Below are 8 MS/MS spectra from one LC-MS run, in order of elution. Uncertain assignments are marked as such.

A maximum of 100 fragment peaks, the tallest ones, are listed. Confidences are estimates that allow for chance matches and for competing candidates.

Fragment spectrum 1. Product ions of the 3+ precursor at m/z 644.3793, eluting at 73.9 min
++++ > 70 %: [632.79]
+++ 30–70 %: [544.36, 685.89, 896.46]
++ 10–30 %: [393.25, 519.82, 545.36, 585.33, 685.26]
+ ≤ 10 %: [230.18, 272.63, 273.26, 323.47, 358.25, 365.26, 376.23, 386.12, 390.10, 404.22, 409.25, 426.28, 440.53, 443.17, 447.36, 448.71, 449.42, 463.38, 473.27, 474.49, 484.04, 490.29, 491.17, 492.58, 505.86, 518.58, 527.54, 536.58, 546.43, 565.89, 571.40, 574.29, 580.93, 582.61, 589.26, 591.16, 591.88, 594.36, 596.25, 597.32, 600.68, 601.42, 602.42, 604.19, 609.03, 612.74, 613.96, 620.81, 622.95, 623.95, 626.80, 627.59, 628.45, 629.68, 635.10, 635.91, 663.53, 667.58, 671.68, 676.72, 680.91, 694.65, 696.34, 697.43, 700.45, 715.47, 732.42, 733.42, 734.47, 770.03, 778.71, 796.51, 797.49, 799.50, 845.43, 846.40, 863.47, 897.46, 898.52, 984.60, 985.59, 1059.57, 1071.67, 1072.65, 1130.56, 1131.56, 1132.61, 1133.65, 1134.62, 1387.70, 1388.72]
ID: [TMT6plex]-PGLVTVTSSQSTPAK[TMT6plex]
Match confidence: 90%
Other possibilities: none in contention
Monoisotopic mass: 1930.1141 Da
Precursor mass error: +1.0 ppm
Share of listed intensity explained: 22%
Source protein: Denticleless protein homolog (DTL, Q9NZJ0)
Species: Homo sapiens
Annotated peaks: 376.23 -> y1 | 447.36 -> y2 | 544.36 -> y3 | 732.42 -> y5 | 474.49 -> y7++ | 596.25 -> b4 | 697.43 -> b5 | 796.51 -> b6 | 449.42 -> b7++ | 600.68 -> b10++ | 635.10 -> b11-H2O++ | 685.26 -> b12-H2O++ | 545.36 -> y3 M+1 | 597.32 -> b4 M+1

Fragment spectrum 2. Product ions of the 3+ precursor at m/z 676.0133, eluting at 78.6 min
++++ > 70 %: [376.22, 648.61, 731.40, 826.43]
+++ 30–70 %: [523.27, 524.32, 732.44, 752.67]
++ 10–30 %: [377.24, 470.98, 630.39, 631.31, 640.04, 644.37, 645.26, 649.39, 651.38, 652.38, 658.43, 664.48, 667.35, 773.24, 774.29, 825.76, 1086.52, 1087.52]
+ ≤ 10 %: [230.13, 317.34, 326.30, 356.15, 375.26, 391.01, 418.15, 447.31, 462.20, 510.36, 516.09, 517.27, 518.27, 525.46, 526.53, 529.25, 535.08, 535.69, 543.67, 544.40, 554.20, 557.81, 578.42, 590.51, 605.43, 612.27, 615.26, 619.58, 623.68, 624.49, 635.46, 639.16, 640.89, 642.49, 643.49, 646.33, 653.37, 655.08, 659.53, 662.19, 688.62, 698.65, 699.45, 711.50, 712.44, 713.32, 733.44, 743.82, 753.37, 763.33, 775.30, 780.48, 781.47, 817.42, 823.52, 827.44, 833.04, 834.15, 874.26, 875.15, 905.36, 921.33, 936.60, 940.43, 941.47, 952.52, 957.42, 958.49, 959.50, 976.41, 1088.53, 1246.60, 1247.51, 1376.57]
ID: [TMT6plex]-ADTLTPEEC[Carbamidomethyl]QQ[Deamidated]FK[TMT6plex]
Match confidence: 55%
Other possibilities: [TMT6plex]-ADTLTPEEC[Carbamidomethyl]Q[Deamidated]QFK[TMT6plex], 40%
Source protein: Septin-7 (SEPTIN7, Q16181)
Species: Homo sapiens
Annotated peaks, taking the likeliest candidate: 376.22 -> y1 | 523.27 -> y2 | 652.38 -> y3 | 780.48 -> y4 | 940.43 -> y5 | 648.61 -> y8++ | 630.39 -> b4 | 731.40 -> b5 | 957.42 -> b7 | 1086.52 -> b8 | 1246.60 -> b9 | 752.67 -> b11++ | 825.76 -> b12++ | 743.82 -> b11-H2O++ or b11-NH3++ | 377.24 -> y1 M+1 | 653.37 -> y3 M+1 | 1247.51 -> b9 M+1

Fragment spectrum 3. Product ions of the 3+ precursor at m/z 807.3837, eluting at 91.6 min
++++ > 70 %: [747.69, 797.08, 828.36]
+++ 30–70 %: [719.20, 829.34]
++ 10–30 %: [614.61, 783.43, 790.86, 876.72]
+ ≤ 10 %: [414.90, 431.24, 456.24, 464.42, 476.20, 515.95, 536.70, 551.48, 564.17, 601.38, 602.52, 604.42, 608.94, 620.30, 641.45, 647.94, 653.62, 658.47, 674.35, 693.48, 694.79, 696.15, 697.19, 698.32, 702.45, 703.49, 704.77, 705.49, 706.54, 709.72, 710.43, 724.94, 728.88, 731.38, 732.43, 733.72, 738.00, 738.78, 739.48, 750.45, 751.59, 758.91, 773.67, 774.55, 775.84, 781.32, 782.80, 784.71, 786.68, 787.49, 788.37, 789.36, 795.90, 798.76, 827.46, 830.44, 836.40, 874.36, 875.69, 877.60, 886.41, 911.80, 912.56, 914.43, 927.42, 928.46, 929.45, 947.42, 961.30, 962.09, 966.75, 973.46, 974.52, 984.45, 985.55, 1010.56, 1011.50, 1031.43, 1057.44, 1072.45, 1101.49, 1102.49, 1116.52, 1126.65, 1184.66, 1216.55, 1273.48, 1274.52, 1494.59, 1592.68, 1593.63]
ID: [TMT6plex]-AENNSEVGAS[Formyl]GYGVPGPTWDR
Match confidence: 90%
Other possibilities: none in contention
Monoisotopic mass: 2419.1243 Da
Precursor mass error: +2.0 ppm
Share of listed intensity explained: 60%
Source protein: ATP-dependent RNA helicase A (DHX9, Q08211)
Species: Homo sapiens
Annotated peaks: 674.35 -> y5 | 731.38 -> y6 | 828.36 -> y7 | 927.42 -> y8 | 984.45 -> y9 | 874.36 -> b6 | 973.46 -> b7 | 1101.49 -> b9 | 1216.55 -> b10 | 608.94 -> b10++ | 1273.48 -> b11 | 719.20 -> b12++ | 747.69 -> b13++ | 1592.68 -> b14 | 797.08 -> b14++ | 732.43 -> y6 M+1 | 829.34 -> y7 M+1 | 974.52 -> b7 M+1 | 1102.49 -> b9 M+1 | 1274.52 -> b11 M+1

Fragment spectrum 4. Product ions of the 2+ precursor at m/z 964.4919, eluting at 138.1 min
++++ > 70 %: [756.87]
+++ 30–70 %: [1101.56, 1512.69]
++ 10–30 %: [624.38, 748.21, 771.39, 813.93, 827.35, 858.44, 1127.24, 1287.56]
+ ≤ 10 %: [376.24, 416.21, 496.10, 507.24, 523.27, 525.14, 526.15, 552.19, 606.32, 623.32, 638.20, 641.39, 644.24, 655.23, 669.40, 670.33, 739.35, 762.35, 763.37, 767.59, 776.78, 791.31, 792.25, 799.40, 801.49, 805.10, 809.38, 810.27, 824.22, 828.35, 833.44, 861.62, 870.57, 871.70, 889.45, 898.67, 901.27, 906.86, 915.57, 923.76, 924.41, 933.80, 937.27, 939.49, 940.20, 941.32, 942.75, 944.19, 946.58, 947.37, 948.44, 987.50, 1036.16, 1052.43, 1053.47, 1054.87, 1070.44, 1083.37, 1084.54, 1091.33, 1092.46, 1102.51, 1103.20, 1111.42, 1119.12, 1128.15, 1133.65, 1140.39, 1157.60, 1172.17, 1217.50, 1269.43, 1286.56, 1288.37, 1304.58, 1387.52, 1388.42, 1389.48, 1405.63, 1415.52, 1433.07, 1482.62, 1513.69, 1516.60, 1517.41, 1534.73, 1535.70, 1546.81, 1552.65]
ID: STLNPQWNESFTFK[TMT6plex]
Match confidence: 99%
Other possibilities: none in contention
Monoisotopic mass: 1926.9679 Da
Precursor mass error: +0.7 ppm
Share of listed intensity explained: 71%
Source protein: Protein kinase C alpha type (PRKCA, P17252)
Species: Homo sapiens
Annotated peaks: 376.24 -> y1 | 523.27 -> y2 | 624.38 -> y3 | 771.39 -> y4 | 858.44 -> y5 | 987.50 -> y6 | 1101.56 -> y7 | 1287.56 -> y8 | 1512.69 -> y10 | 756.87 -> y10++ | 813.93 -> y11++ | 870.57 -> y12++ | 416.21 -> b4 | 641.39 -> b6 | 827.35 -> b7 | 941.32 -> b8 | 1070.44 -> b9 | 1157.60 -> b10 | 1304.58 -> b11 | 1405.63 -> b12 | 1552.65 -> b13 | 606.32 -> y3-H2O | 809.38 -> b7-H2O | 810.27 -> b7-NH3 | 1053.47 -> b9-NH3 | 1140.39 -> b10-NH3 | 1286.56 -> b11-H2O | 1534.73 -> b13-H2O | 828.35 -> b7 M+1 | 1102.51 -> y7 M+1 | 1288.37 -> y8 M+1 | 1513.69 -> y10 M+1

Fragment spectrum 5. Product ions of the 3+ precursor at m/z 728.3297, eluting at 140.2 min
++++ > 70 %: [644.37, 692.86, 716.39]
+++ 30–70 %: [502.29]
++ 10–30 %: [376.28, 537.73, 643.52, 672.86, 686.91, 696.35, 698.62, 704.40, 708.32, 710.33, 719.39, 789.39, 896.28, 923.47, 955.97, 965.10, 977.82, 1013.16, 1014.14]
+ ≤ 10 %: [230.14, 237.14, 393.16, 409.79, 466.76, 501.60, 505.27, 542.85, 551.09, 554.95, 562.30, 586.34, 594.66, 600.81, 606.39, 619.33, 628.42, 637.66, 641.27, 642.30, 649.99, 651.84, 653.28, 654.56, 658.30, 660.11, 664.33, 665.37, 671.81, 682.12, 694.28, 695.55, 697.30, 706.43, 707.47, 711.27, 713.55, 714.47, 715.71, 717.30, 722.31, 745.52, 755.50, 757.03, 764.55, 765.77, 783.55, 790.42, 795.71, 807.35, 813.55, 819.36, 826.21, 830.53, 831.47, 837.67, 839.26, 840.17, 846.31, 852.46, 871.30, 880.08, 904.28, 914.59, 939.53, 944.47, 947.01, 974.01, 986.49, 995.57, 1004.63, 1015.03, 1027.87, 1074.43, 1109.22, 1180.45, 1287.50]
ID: [TMT6plex]-YYDM[Oxidation]NAANVGWNNSTFA
Match confidence: 90%
Other possibilities: none in contention
Monoisotopic mass: 2181.9629 Da
Precursor mass error: +2.0 ppm
Share of listed intensity explained: 28%
Source protein: Macrophage migration inhibitory factor (MIF, P14174)
Species: Homo sapiens
Annotated peaks: 237.14 -> y2 | 839.26 -> y7 | 896.28 -> y8 | 995.57 -> y9 | 1180.45 -> y11 | 393.16 -> b1 | 466.76 -> b5++ | 502.29 -> b6++ | 1074.43 -> b7 | 594.66 -> b8++ | 1287.50 -> b9 | 644.37 -> b9++ | 672.86 -> b10++ | 765.77 -> b11++ | 923.47 -> b14++ | 974.01 -> b15++ | 965.10 -> b15-H2O++

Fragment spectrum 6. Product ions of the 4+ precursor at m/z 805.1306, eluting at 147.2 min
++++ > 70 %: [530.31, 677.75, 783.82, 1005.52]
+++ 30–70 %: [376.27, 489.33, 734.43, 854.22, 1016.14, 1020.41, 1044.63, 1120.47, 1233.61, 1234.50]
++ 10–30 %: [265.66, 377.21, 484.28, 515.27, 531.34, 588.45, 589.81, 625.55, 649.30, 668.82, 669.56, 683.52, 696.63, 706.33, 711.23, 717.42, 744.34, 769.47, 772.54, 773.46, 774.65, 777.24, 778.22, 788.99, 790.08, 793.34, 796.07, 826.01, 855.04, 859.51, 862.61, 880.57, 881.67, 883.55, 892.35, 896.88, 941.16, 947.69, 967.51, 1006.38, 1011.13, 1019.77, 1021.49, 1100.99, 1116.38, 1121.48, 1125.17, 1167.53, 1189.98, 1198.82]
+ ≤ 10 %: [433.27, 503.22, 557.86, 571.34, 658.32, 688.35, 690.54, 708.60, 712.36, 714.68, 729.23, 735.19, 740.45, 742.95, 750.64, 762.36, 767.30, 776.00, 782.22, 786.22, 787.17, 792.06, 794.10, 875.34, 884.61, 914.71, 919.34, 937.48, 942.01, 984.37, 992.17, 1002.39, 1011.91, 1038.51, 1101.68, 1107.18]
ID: [TMT6plex]-SVVDM[Oxidation]DLDDTDDGDDNAPLFYQPGK[TMT6plex] with an M+1 precursor
Match confidence: 99%
Other possibilities: none in contention
Monoisotopic mass: 3215.4858 Da
Share of listed intensity explained: 33%
Source protein: E3 ubiquitin-protein ligase UBR5 (UBR5, O95071)
Species: Homo sapiens
Annotated peaks: 376.27 -> y1 | 433.27 -> y2 | 530.31 -> y3 | 265.66 -> y3++ | 658.32 -> y4 | 589.81 -> y8++ | 826.01 -> y13++ | 883.55 -> y14++ | 941.16 -> y15++ | 515.27 -> b3 | 892.35 -> b6 | 1005.52 -> b7 | 503.22 -> b7++ | 1120.47 -> b8 | 783.82 -> b12++ | 984.37 -> b16++ | 1020.41 -> b17++ | 1125.17 -> b19++ | 377.21 -> y1 M+1 | 531.34 -> y3 M+1 | 1006.38 -> b7 M+1 | 1121.48 -> b8 M+1

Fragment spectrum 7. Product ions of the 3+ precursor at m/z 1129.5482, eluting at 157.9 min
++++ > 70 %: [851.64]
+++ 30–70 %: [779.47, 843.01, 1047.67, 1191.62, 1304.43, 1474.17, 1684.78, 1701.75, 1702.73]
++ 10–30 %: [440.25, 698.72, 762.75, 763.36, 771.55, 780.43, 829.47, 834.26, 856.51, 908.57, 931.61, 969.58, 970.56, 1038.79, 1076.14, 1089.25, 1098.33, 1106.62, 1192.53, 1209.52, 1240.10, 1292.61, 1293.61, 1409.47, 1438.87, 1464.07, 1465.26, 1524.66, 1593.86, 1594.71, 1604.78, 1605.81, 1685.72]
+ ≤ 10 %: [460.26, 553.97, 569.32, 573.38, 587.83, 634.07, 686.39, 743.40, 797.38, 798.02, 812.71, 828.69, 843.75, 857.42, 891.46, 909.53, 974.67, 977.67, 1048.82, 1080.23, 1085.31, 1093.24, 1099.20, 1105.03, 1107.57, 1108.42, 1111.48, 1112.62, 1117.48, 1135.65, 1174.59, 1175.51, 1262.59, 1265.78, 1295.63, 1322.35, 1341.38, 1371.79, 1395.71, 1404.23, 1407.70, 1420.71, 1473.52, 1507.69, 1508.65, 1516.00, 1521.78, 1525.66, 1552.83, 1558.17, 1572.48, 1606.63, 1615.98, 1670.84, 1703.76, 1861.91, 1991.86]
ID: [TMT6plex]-DDLLGLLHC[Carbamidomethyl]EEC[Carbamidomethyl]PPSQ[Deamidated]TGPEEPLEPAPR
Match confidence: 55%
Other possibilities: [TMT6plex]-DDLLGLLHC[Carbamidomethyl]EEC[Carbamidomethyl]PPSQTGPEEPLEPAPR with an M+1 precursor, 35%
Source protein: Amyloid-beta A4 precursor protein-binding family A member 3 (APBA3, O96018)
Species: Homo sapiens
Annotated peaks, taking the likeliest candidate: 440.25 -> y4 | 569.32 -> y5 | 779.47 -> y7 | 908.57 -> y8 | 1191.62 -> y11 | 1292.61 -> y12 | 851.64 -> y16++ | 1991.86 -> y18 | 1209.52 -> y21++ | 1407.70 -> y25++ | 1464.07 -> y26++ | 1521.78 -> y27++ | 460.26 -> b2 | 573.38 -> b3 | 686.39 -> b4 | 743.40 -> b5 | 856.51 -> b6 | 969.58 -> b7 | 1106.62 -> b8 | 553.97 -> b8++ | 634.07 -> b9++ | 1395.71 -> b10 | 1524.66 -> b11 | 763.36 -> b11++ | 1684.78 -> b12 | 843.01 -> b12++ | 1047.67 -> b16++ | 1098.33 -> b17++ | 1175.51 -> b19++ | 1240.10 -> b20++ | 1304.43 -> b21++ | 1409.47 -> b23++ | 1474.17 -> b24++ | 1558.17 -> b26++ | 1174.59 -> y11-NH3 | 974.67 -> b15-H2O++ | 1295.63 -> b21-H2O++ | 1465.26 -> b24-H2O++ | 891.46 -> y8-NH3 or b13++ | 780.43 -> y7 M+1 | 857.42 -> b6 M+1 | 909.53 -> y8 M+1 | 970.56 -> b7 M+1 | 1107.57 -> b8 M+1 | 1192.53 -> y11 M+1 | 1293.61 -> y12 M+1 | 1525.66 -> b11 M+1 | 1685.72 -> b12 M+1

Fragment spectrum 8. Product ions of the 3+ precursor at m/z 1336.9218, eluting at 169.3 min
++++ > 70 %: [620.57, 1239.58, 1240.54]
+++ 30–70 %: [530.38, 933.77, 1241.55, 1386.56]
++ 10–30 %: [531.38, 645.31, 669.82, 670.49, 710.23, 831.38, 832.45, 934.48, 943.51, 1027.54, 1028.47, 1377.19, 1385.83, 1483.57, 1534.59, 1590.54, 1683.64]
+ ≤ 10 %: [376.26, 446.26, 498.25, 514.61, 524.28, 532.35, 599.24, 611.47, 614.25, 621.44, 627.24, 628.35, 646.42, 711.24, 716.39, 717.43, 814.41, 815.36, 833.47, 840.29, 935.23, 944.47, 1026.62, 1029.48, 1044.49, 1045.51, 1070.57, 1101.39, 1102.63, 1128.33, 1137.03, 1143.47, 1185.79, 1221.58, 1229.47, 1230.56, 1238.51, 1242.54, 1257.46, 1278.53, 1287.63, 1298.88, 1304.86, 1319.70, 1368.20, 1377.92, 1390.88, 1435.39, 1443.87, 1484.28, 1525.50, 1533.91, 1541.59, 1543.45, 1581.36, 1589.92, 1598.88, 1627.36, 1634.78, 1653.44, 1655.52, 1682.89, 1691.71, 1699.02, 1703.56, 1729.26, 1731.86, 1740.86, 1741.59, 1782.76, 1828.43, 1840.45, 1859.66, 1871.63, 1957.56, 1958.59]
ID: [TMT6plex]-TDPASLETGQDS[Phospho]EDDSGEPEDWVPDPVDADPGK[TMT6plex]
Match confidence: 65%
Other possibilities: [TMT6plex]-TDPASLETGQDSEDDS[Phospho]GEPEDWVPDPVDADPGK[TMT6plex], 25%
Source protein: Anaphase-promoting complex subunit 2 (ANAPC2, Q9UJX6)
Species: Homo sapiens
Annotated peaks, taking the likeliest candidate: 376.26 -> y1 | 530.38 -> y3 | 645.31 -> y4 | 716.39 -> y5 | 831.38 -> y6 | 1027.54 -> y8 | 1239.58 -> y10 | 620.57 -> y10++ | 669.82 -> y11++ | 933.77 -> y15++ | 446.26 -> b2 | 614.25 -> b4 | 943.51 -> b7 | 1044.49 -> b8 | 1385.83 -> b23++ | 627.24 -> y4-H2O | 1221.58 -> y10-H2O | 1483.57 -> a12 or y25++ | 531.38 -> y3 M+1 | 646.42 -> y4 M+1 | 717.43 -> y5 M+1 | 832.45 -> y6 M+1 | 944.47 -> b7 M+1 | 1028.47 -> y8 M+1 | 1240.54 -> y10 M+1

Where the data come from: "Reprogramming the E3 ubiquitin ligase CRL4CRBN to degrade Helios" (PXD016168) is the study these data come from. Organism: Homo sapiens. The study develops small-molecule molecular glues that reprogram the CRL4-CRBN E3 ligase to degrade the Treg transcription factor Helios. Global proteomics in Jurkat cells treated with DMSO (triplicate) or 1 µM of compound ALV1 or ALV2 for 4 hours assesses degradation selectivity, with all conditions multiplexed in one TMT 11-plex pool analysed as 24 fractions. Experimental condition: run type: fraction series; strain: Jurkat; material: cells; health: T-cell acute lymphoblastic leukemia cell line; time: 4 hours; tmt channels: vehicle (DMSO) x3, ALV1 1 µM, ALV2 1 µM; fraction: 1. Peptides were produced with trypsin as the protease. MS2 spectra: CID, acquired on Orbitrap Fusion Lumos. Fragment tolerance: 0.5 m/z.